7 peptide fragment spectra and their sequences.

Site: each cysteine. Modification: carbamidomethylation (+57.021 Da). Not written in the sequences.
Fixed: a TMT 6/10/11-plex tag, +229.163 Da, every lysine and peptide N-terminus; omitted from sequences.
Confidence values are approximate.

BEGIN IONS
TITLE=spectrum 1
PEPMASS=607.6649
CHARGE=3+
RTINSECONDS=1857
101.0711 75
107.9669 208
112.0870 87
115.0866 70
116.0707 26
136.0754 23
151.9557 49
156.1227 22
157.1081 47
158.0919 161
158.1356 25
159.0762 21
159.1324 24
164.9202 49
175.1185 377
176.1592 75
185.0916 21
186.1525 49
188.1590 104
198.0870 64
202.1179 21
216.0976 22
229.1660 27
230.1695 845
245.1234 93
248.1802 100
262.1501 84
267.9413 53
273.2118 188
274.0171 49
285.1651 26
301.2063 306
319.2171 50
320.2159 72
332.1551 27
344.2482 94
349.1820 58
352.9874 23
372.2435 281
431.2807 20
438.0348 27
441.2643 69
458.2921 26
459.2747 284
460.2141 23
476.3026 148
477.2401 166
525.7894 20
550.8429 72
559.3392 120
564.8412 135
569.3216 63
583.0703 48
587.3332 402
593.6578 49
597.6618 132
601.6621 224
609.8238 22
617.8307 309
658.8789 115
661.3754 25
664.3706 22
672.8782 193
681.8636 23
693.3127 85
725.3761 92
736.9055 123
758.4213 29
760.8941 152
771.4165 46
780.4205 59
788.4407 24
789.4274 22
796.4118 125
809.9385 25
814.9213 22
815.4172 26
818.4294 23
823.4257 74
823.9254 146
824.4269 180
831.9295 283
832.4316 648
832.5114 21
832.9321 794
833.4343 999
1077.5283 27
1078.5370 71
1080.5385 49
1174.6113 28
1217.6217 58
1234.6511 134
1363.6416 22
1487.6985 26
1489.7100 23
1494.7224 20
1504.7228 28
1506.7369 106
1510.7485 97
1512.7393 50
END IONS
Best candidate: AASQPSKSEQSSR
Confidence: almost certain, 99%
Fragment matches: Imm-Q (101.0711), Imm-R-NH3 (112.0870), y1-H2O (157.1081), y1-NH3 (158.0919), y1 (175.1185), tag ion (230.1695), y2-NH3 (245.1234), y2 (262.1501), a1 (273.2118), b1 (301.2063), y3-NH3 (332.1551), a2 (344.2482), y3 (349.1820), b2 (372.2435), a3 (431.2807), b3-H2O (441.2643), b3 (459.2747), y4-NH3 (460.2141), y4 (477.2401), y7++ (525.7894), a4 (559.3392), b7++ (564.8412), b4-H2O (569.3216), b4 (587.3332), prec-H2O+++ (601.6621), y9++ (617.8307), b9-NH3++ (664.3706), b9++ (672.8782), y10++ (681.8636), y6 (693.3127), y11++ (725.3761), b10++ (736.9055), internal PSKSE (758.4213), y12++ (760.8941), b6 (771.4165), b11++ (780.4205), b12-NH3++ (815.4172), y9-NH3 (1217.6217), y9 (1234.6511)

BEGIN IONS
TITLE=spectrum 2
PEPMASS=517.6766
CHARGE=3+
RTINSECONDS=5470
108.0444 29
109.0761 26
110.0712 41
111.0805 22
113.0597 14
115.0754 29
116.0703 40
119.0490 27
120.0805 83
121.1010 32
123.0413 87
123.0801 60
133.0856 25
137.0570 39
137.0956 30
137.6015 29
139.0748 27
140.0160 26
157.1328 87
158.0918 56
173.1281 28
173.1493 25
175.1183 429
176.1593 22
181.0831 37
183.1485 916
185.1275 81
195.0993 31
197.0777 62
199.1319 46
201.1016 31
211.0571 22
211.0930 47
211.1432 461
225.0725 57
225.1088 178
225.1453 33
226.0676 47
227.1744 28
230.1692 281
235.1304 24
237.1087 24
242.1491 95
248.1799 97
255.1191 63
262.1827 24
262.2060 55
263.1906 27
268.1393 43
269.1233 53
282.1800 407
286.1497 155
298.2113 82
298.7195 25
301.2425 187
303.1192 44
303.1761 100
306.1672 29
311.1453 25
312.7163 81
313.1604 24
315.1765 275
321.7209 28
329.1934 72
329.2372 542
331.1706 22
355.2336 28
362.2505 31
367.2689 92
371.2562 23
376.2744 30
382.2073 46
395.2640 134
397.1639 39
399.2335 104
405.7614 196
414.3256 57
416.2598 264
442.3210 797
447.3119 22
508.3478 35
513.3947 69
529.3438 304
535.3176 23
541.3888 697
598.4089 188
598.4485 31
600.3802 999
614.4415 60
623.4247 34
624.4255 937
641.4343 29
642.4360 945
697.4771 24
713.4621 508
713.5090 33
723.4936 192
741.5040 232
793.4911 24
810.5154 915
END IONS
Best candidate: VLVTVPLAILQR
Confidence: almost certain, 99%
Fragment matches: internal LA-CO (157.1328), y1-NH3 (158.0918), y1 (175.1183), internal PL-CO (183.1485), internal LA (185.1275), internal PL (211.1432), internal IL (227.1744), tag ion (230.1692), internal LQ (242.1491), internal PLA (282.1800), y2-NH3 (286.1497), internal LAI (298.2113), a1 (301.2425), y2 (303.1761), b1 (329.2372), internal ILQ (355.2336), internal PLAI (395.2640), y3-NH3 (399.2335), y7++ (405.7614), a2 (414.3256), y3 (416.2598), b2 (442.3210), internal PLAIL (508.3478), a3 (513.3947), y4 (529.3438), b3 (541.3888), y5 (600.3802), a4 (614.4415), b4-H2O (624.4255), b4 (642.4360), y6 (713.4621), a5 (713.5090), b5-H2O (723.4936), b5 (741.5040), y7-NH3 (793.4911), y7 (810.5154)

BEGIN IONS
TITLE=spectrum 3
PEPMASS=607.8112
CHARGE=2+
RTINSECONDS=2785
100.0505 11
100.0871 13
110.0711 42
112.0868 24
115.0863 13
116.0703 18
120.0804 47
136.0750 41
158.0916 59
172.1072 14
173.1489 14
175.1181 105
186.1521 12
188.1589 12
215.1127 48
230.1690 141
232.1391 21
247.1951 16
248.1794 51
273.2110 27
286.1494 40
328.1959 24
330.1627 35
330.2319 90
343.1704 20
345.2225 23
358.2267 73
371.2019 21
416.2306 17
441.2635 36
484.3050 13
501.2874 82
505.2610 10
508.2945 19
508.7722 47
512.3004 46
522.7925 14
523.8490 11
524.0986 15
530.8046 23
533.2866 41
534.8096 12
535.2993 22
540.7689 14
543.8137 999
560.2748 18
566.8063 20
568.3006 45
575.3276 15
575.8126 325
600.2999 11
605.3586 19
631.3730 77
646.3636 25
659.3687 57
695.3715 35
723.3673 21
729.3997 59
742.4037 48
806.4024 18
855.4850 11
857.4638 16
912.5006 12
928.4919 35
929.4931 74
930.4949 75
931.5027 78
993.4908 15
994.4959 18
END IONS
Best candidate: QM[Oxidation]AFM[Oxidation]LGR
Confidence: highly likely, 90%
Fragment matches: Imm-R-NH3 (112.0868), Imm-F (120.0804), y1-NH3 (158.0916), y1 (175.1181), y2-NH3 (215.1127), tag ion (230.1690), y2 (232.1391), y3-NH3 (328.1959), a1 (330.2319), y3 (345.2225), b1 (358.2267), b2-CH4SO (441.2635), b2 (505.2610), b3-CH4SO (512.3004), y5-CH4SO (575.3276), prec-CH4SO++ (575.8126), y6-CH4SO (646.3636), b4-CH4SO (659.3687), a4 (695.3715), b4 (723.3673), b5-CH4SO (806.4024)

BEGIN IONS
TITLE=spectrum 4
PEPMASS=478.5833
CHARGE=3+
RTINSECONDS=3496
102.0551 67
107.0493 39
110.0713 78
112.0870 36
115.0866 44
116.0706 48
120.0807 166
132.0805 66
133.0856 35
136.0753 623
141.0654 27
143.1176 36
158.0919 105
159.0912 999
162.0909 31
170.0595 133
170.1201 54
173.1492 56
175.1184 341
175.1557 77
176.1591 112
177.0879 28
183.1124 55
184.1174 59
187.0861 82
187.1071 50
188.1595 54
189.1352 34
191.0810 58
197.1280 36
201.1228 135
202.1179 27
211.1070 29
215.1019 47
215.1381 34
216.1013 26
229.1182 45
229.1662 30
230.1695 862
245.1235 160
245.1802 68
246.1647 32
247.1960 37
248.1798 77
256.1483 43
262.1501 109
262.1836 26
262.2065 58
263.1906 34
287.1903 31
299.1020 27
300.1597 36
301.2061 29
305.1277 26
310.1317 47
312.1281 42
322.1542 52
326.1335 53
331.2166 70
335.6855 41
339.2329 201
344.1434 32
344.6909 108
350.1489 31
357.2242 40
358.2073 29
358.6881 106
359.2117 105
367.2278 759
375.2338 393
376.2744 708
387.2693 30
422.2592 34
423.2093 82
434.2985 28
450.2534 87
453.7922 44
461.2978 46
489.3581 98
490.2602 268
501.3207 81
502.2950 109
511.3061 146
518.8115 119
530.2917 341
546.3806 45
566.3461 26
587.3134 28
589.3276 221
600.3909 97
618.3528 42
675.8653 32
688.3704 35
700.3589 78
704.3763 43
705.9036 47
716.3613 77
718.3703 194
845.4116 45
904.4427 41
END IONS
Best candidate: HYWEVDISR
Confidence: almost certain, 99%
Fragment matches: Imm-E (102.0551), Imm-H (110.0713), Imm-R-NH3 (112.0870), Imm-Y (136.0753), y1-NH3 (158.0919), Imm-W (159.0912), y1 (175.1184), internal IS-H2O (183.1124), b1++ (184.1174), internal VD-CO (187.1071), internal IS (201.1228), internal EV-H2O (211.1070), internal VD (215.1019), internal EV (229.1182), tag ion (230.1695), y2-NH3 (245.1235), y2 (262.1501), internal YW-CO (322.1542), internal EVD-H2O (326.1335), a1 (339.2329), internal EVD (344.1434), internal YW (350.1489), y3-H2O (357.2242), y3-NH3 (358.2073), b3++ (358.6881), b1 (367.2278), y3 (375.2338), b4++ (423.2093), y4 (490.2602), a2 (502.2950), b2 (530.2917), y5 (589.3276), a3 (688.3704), y6-H2O (700.3589), y6 (718.3703), b4 (845.4116), y7 (904.4427)

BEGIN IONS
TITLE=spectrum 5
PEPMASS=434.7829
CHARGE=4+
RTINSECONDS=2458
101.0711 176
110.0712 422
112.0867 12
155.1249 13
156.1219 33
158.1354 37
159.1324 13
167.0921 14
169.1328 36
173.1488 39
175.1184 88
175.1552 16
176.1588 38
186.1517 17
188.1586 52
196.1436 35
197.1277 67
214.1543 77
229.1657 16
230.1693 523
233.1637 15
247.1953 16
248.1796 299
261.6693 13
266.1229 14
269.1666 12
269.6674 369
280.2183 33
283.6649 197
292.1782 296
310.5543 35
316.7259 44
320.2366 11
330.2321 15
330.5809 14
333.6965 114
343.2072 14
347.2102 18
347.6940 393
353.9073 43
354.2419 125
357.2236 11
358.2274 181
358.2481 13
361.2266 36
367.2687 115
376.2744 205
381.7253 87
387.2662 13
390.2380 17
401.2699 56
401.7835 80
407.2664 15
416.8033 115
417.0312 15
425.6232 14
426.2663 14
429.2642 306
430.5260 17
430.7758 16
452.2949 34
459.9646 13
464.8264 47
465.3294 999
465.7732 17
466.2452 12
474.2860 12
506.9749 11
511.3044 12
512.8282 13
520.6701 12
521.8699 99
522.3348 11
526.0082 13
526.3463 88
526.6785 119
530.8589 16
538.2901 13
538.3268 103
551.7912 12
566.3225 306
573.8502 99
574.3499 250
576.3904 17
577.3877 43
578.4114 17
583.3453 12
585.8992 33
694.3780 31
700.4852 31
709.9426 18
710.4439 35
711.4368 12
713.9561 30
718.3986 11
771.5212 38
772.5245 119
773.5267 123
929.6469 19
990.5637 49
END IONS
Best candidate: QAHQIPVKK
Confidence: almost certain, 99%
Fragment matches: Imm-Q (101.0711), Imm-H (110.0712), internal PV-CO (169.1328), internal PV (197.1277), tag ion (230.1693), internal HQ (266.1229), b3++ (283.6649), y4+++ (310.5543), a1 (330.2321), b4++ (347.6940), b1 (358.2274), y2++ (367.2687), y1 (376.2744), a2 (401.2699), y3++ (416.8033), b2 (429.2642), prec-NH3++++ (430.5260), prec-NH3++++ isotope (430.7758), y4++ (465.3294), y5++ (521.8699), a3 (538.3268), b3 (566.3225), y6-NH3++ (577.3877), y6++ (585.8992), b4 (694.3780), y4 (929.6469)

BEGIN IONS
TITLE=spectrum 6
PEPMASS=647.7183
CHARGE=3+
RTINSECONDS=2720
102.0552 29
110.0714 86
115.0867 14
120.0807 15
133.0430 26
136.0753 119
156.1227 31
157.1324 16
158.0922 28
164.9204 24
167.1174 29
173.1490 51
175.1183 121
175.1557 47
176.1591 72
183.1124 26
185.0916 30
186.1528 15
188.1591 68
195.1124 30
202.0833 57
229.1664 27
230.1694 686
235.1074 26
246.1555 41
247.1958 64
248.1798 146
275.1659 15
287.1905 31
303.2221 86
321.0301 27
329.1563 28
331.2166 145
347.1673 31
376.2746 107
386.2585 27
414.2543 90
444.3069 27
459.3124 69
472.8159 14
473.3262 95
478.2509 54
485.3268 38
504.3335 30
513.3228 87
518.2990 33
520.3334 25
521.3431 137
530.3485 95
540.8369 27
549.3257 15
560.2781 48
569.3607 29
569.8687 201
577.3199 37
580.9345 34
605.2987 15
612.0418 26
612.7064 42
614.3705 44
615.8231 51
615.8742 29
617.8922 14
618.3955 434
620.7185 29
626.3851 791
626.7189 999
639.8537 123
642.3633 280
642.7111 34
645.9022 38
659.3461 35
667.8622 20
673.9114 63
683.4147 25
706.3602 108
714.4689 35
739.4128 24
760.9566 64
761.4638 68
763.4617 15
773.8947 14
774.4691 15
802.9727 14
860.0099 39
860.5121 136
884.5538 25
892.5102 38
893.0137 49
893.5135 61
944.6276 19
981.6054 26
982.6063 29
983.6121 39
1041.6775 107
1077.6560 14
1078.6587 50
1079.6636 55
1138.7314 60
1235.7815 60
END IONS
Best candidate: TM[Oxidation]VEPPPGKGPK
Confidence: almost certain, 99%
Fragment matches: Imm-E (102.0552), tag ion (230.1694), a1 (303.2221), b1 (331.2166), y1 (376.2746), b2-CH4SO (414.2543), y4++ (444.3069), y5++ (472.8159), y2 (473.3262), b2 (478.2509), y3-NH3 (513.3228), y6++ (521.3431), y3 (530.3485), a3 (549.3257), internal PGKG (569.3607), y7++ (569.8687), b3 (577.3199), y8++ (618.3955), prec-CH4SO+++ (626.3851), prec-CH4SO+++ isotope (626.7189), b4-CH4SO (642.3633), y9-H2O++ (673.9114), b4 (706.3602), b5-CH4SO (739.4128), internal PPPGKG (763.4617), y5 (944.6276), y6 (1041.6775), y7 (1138.7314), y8 (1235.7815)

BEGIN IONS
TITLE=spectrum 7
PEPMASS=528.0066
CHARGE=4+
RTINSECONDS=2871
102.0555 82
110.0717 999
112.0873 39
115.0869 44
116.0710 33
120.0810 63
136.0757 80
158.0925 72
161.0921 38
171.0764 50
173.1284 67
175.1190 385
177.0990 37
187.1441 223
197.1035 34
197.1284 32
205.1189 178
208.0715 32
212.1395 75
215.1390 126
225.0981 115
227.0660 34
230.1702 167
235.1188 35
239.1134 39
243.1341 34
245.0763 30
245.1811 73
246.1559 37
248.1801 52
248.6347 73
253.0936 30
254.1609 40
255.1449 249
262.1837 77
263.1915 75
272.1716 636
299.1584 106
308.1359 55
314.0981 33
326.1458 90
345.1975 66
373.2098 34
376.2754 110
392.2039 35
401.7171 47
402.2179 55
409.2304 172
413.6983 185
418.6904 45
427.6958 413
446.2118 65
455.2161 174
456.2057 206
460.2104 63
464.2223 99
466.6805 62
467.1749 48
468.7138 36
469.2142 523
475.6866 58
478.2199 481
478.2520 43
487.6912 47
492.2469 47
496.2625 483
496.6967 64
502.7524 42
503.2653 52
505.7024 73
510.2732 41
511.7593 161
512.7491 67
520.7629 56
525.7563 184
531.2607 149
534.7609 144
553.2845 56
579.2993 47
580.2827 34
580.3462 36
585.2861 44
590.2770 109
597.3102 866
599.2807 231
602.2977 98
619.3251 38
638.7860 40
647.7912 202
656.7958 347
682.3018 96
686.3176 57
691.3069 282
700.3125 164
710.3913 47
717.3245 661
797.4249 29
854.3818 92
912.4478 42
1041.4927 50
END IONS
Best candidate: DGEADHTLEDSITSHPR
Confidence: almost certain, 99%
Fragment matches: Imm-E (102.0555), Imm-H (110.0717), Imm-R-NH3 (112.0873), y1-NH3 (158.0925), y1 (175.1190), internal TL-CO (187.1441), internal SH-CO (197.1035), internal TL-H2O (197.1284), y3++ (205.1189), internal TL (215.1390), internal SH (225.0981), internal ED-H2O (227.0660), tag ion (230.1702), internal HP (235.1188), internal HT (239.1134), internal LE (243.1341), internal ED (245.0763), y4++ (248.6347), internal DH (253.0936), y2-H2O (254.1609), y2-NH3 (255.1449), y2 (272.1716), y5++ (299.1584), internal TSH-H2O (308.1359), internal TSH (326.1458), b1 (345.1975), y3-NH3 (392.2039), b2 (402.2179), y3 (409.2304), b6-H2O++ (418.6904), b6++ (427.6958), b7-H2O++ (469.2142), b7++ (478.2199), y4-H2O (478.2520), y4 (496.2625), a3 (503.2653), b8-H2O++ (525.7563), b3 (531.2607), b8++ (534.7609), y5-H2O (579.2993), y5-NH3 (580.2827), b9-H2O++ (590.2770), y5 (597.3102), b9++ (599.2807), b4 (602.2977), b10-H2O++ (647.7912), b10++ (656.7958), b11-H2O++ (691.3069), b11++ (700.3125), y6 (710.3913), b5 (717.3245), y7 (797.4249), b6 (854.3818), y8 (912.4478), y9 (1041.4927)

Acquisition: The specimen is from Mus musculus. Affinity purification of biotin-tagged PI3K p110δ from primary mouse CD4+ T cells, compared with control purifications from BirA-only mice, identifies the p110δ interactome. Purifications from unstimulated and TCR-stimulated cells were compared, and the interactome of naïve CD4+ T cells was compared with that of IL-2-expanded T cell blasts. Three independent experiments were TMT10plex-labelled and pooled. The sample: material: CD4+ T cell blasts; extract: streptavidin affinity purification; mixed: p110δ-AviTag vs control pull-down, unstimulated vs TCR-stimulated. The digesting enzyme was trypsin. MS/MS on Q Exactive Plus, fragmentation by HCD.